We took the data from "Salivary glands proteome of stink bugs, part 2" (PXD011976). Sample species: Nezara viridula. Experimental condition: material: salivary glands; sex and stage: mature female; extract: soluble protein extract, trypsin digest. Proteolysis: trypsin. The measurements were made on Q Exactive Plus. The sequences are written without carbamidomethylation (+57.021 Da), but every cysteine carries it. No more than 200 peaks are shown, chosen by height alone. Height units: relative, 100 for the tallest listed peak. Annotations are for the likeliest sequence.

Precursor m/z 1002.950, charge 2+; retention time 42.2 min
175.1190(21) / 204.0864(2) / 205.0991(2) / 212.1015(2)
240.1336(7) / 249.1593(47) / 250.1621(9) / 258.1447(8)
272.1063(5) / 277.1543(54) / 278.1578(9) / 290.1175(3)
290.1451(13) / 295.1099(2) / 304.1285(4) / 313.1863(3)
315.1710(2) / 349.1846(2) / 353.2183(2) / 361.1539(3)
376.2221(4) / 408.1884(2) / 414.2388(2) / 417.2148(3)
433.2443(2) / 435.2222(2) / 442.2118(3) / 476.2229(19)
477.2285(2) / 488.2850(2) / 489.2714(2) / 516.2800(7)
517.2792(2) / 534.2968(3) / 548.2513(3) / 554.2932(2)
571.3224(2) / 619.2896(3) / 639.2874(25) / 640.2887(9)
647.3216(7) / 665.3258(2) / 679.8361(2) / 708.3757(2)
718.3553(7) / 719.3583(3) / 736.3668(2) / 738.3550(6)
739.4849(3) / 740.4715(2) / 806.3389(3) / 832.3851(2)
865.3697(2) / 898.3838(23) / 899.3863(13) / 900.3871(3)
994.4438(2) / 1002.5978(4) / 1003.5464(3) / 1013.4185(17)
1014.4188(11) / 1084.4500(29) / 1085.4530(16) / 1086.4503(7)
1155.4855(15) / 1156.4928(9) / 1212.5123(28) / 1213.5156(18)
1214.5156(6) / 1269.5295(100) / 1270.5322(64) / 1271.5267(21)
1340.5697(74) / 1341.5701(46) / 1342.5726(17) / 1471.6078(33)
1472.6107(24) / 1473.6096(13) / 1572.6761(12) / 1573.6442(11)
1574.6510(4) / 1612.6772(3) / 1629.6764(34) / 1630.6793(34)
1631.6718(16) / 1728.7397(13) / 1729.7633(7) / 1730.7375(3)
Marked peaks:
* 175.1190 = y1
* 240.1336 = int(VGT-H2O)
* 249.1593 = a2
* 250.1621 = a2 iso1
* 258.1447 = int(VGT)
* 272.1063 = int(GTM-H2O)
* 277.1543 = b2
* 278.1578 = b2 iso1
* 290.1175 = int(GTM)
* 290.1451 = y2
* 361.1539 = int(GTMA)
* 376.2221 = b3
* 433.2443 = b4
* 476.2229 = y3
* 477.2285 = y3 iso1
* 516.2800 = b5-H2O
* 517.2792 = b5-H2O iso1
* 534.2968 = b5
* 639.2874 = y4
* 640.2887 = y4 iso1
* 647.3216 = b6-H2O
* 665.3258 = b6
* 708.3757 = a7
* 718.3553 = b7-H2O
* 719.3583 = b7-H2O iso1
* 736.3668 = b7
* 738.3550 = y5
* 806.3389 = y15-H2O++
* 898.3838 = y6
* 899.3863 = y6 iso1
* 900.3871 = y6 iso2
* 994.4438 = precursor-NH3++
* 1013.4185 = y7
* 1014.4188 = y7 iso1
* 1084.4500 = y8
* 1085.4530 = y8 iso1
* 1086.4503 = y8 iso2
* 1155.4855 = y9
* 1156.4928 = y9 iso1
* 1212.5123 = y10
* 1213.5156 = y10 iso1
* 1214.5156 = y10 iso2
* 1269.5295 = y11
* 1270.5322 = y11 iso1
* 1271.5267 = y11 iso2
* 1340.5697 = y12
* 1341.5701 = y12 iso1
* 1342.5726 = y12 iso2
* 1471.6078 = y13
* 1472.6107 = y13 iso1
* 1473.6096 = y13 iso2
* 1629.6764 = y15
* 1630.6793 = y15 iso1
* 1631.6718 = y15 iso2
* 1728.7397 = y16
Potential peptides:
#1 YLVGTMAGGAADCVYWDR (very strong)
Calculated monoisotopic mass: 2003.8870 Da | Bond coverage: 16 of 17